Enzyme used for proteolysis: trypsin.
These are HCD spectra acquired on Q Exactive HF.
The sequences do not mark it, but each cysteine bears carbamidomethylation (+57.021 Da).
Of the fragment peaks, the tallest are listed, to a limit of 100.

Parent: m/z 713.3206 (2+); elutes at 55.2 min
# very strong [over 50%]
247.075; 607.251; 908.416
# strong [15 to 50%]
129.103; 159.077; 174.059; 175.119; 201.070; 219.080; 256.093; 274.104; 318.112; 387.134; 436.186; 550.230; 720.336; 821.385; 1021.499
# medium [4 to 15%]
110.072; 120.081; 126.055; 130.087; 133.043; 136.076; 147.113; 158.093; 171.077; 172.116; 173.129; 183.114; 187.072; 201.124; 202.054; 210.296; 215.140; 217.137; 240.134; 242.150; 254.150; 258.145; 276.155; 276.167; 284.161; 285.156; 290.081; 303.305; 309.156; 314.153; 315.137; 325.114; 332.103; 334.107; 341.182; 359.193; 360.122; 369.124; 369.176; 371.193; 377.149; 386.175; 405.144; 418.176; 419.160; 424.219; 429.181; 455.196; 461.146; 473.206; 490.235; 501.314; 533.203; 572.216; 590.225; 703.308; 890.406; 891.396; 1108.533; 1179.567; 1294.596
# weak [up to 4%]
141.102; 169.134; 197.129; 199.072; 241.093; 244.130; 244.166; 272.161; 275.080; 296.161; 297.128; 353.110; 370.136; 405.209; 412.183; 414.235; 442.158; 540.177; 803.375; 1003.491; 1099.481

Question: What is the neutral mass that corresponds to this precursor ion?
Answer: In daltons, 1424.627, from (m/z − 1.00728) × 2.

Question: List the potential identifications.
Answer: MDASLSTLGNCEK (99%)

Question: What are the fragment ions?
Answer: 247.08 b2, 607.25 y5, 908.42 y8, 318.11 b3, 436.19 y3, 720.34 y6, 821.39 y7, 387.13 b4-H2O, 129.10 y1-H2O, 256.09 internal DAS-H2O, 219.08 a2, 550.23 y4, 1021.50 y9, 274.10 internal DAS, 159.08 internal AS, 1108.53 y10, 405.14 b4, 147.11 y1, 173.13 internal SL-CO, 258.15 y2-H2O, 332.10 internal GNC, 1179.57 y11, 201.12 internal SL, 590.23 y5-NH3, 290.08 internal CE, 254.15 internal ASL-H2O, 891.40 y8-NH3, 533.20 y4-NH3, 187.07 internal DA, 276.16 y2, 461.15 internal GNCE, 133.04 immonium C(cam), 890.41 y8-H2O, 130.09 y1-NH3, 215.14 internal TL, 285.16 internal LGN, 703.31 y6-NH3, 1294.60 y12, 419.16 y3-NH3, 377.15 a4, 418.18 y3-H2O, 183.11 internal SL-H2O, 359.19 internal ASLS, 197.13 internal TL-H2O, 275.08 internal NC, 1003.49 y9-H2O, 272.16 internal ASL, 803.38 y7-H2O

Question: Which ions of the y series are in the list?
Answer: y1, y2, y3, y4, y5, y6, y7, y8, y9, y10, y11 and y12.

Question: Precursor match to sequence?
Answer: theoretical_mz=713.3211; error=-0.6 ppm.

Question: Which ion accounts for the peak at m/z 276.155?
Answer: m/z 276.155, ion y2, the last 2 residues (EK), charge 1+.

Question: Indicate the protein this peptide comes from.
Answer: Dynein axonemal light chain 1 (Dnal1, Q05A62), residues 40 to 52.